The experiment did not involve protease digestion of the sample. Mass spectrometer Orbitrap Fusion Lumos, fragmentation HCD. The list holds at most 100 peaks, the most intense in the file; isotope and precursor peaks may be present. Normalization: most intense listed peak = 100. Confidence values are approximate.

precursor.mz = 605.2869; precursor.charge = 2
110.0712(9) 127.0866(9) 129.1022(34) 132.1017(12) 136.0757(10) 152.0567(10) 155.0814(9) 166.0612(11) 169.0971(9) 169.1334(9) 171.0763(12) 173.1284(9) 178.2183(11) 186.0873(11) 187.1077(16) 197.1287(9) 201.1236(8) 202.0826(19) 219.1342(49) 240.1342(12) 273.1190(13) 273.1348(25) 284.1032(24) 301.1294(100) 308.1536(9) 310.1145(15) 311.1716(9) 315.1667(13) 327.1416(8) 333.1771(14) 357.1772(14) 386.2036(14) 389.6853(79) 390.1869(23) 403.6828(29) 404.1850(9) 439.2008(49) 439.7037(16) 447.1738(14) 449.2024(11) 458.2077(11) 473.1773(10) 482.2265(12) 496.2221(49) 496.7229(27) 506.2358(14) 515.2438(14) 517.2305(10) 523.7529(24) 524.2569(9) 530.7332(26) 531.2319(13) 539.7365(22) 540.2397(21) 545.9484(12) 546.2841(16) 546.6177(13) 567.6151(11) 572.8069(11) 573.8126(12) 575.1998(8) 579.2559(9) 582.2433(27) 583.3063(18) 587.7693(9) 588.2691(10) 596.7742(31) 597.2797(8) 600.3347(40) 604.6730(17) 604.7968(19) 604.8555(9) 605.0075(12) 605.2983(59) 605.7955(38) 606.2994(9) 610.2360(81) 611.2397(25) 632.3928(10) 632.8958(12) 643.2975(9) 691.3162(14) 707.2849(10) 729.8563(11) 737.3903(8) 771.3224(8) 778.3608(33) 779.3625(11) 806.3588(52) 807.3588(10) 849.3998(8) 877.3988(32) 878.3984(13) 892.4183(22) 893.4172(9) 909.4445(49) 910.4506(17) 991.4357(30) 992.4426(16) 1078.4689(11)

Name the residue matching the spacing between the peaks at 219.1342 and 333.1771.
A residue mass of 114.0429, that of asparagine (N), matches the observed gap of 114.0429.

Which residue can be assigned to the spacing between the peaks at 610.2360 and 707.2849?
The residue matching the gap of 97.0489 is proline (P), residue mass 97.0528.

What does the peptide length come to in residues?
Peptide length = 11 residues.

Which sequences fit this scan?
YHGDHPVANSL (high)

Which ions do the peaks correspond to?
110.07: imm H, 132.10: y1, 136.08: imm Y, 169.13: PV-CO internal, 186.09: AN internal, 197.13: PV internal, 201.12: y2-H2O, 202.08: NS internal, 219.13: y2, 273.12: ANS internal, 273.13: a2, 301.13: b2, 310.11: HGD internal, 315.17: y3-H2O, 333.18: y3, 386.20: y4-H2O, 403.68: b7++, 404.19: b7++ isotope, 439.20: b8++, 439.70: b8++ isotope, 447.17: HGDH internal, 473.18: b4, 496.22: b9++, 496.72: b9++ isotope, 515.24: y10-NH3++, 523.75: y10++, 524.26: y10++ isotope, 530.73: b10-H2O++, 531.23: b10-H2O++ isotope, 539.74: b10++, 540.24: b10++ isotope, 582.24: a5, 583.31: y6-NH3, 596.77: p-NH3++, 597.28: p-NH3++ isotope, 600.33: y6, 610.24: b5, 611.24: b5 isotope, 707.28: b6, 737.39: y7, 778.36: a7, 779.36: a7 isotope, 806.36: b7, 807.36: b7 isotope, 849.40: a8, 877.40: b8, 878.40: b8 isotope, 892.42: y9-NH3, 893.42: y9-NH3 isotope, 909.44: y9, 910.45: y9 isotope, 991.44: b9, 992.44: b9 isotope, 1078.47: b10

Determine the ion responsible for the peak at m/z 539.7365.
The peak at m/z 539.7365 is the ion b10++, which here means the first 10 residues (YHGDHPVANS), charge 2+.